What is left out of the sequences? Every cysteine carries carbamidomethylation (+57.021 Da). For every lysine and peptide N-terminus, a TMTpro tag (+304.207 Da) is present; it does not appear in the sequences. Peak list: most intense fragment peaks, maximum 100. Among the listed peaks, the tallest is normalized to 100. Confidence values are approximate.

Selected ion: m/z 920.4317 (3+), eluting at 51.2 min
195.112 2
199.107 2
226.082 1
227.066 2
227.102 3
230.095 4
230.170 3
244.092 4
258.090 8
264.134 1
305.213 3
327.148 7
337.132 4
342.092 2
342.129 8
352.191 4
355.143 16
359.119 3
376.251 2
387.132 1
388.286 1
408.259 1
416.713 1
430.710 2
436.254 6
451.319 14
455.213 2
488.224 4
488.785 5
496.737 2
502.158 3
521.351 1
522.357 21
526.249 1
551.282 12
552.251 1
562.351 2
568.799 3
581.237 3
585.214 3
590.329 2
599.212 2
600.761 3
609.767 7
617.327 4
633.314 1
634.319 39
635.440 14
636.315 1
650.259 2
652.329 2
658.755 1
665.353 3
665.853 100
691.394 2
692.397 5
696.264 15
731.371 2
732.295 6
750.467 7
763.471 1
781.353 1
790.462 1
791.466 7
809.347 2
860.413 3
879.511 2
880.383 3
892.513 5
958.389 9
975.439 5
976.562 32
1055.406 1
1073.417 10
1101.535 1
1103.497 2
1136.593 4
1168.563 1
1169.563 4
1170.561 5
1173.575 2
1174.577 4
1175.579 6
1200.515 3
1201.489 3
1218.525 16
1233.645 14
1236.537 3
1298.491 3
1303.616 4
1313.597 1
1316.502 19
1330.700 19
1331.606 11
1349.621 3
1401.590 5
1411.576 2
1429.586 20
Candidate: MDT(ph)PEDQDLPPCPEDIAK
Posterior probability: 0.99
PTMs: phosphorylation on T3
Chemical formula: C102[13C]14H186N23[15N]4O43PS2
Monoisotopic mass: 2758.2728 Da
Mass error: +0.2 ppm
Share of listed intensity explained: 79%
Cleavages seen: 15 of 17
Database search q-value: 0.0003
Protein match: Cip1-interacting zinc finger protein (CIZ1, Q9ULV3)
Position in protein: 223-240
Organism: Homo sapiens
Residues whose order the peaks leave open: P4-E5, Q7-D8
Peak identities: 195.112 internal PP; 199.107 internal PE-CO; 227.102 internal PE; 230.095 internal PC-CO; 244.092 internal DQ; 258.090 internal PC; 305.213 whole tag; 342.129 internal PED; 355.143 internal PPC; 359.119 internal DQD; 387.132 internal CPE; 408.259 a1; 436.254 b1; 451.319 y1; 455.213 internal PEDI; 488.785 y6 2+; 502.158 internal CPED; 522.357 y2; 526.249 internal PEDIA; 551.282 b2; 568.799 y7 2+; 581.237 internal PPCPE; 585.214 internal PEDQD; 599.212 internal PCPED; 617.327 y8 2+; 634.319 b3-H3PO4; 635.440 y3; 665.853 y9 2+; 696.264 internal PPCPED; 731.371 b4-H3PO4; 732.295 b3; 750.467 y4; 860.413 b5-H3PO4; 879.511 y5; 958.389 b5; 975.439 b6-H3PO4; 976.562 y6; 1055.406 b6-H2O; 1073.417 b6; 1103.497 b7-H3PO4; 1136.593 y7; 1218.525 b8-H3PO4; 1233.645 y8; 1298.491 b8-H2O; 1316.502 b8; 1330.700 y9; 1331.606 b9-H3PO4; 1401.590 a9; 1411.576 b9-H2O; 1429.586 b9

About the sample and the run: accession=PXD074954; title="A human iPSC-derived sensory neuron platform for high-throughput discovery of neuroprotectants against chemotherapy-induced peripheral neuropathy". The analysed material came from Homo sapiens. Sample details: run type: fraction series; extract: Fe-NTA phosphopeptide enrichment; fraction: 7. The digest was prepared with trypsin. MS2 spectra: HCD, acquired on Orbitrap Ascend.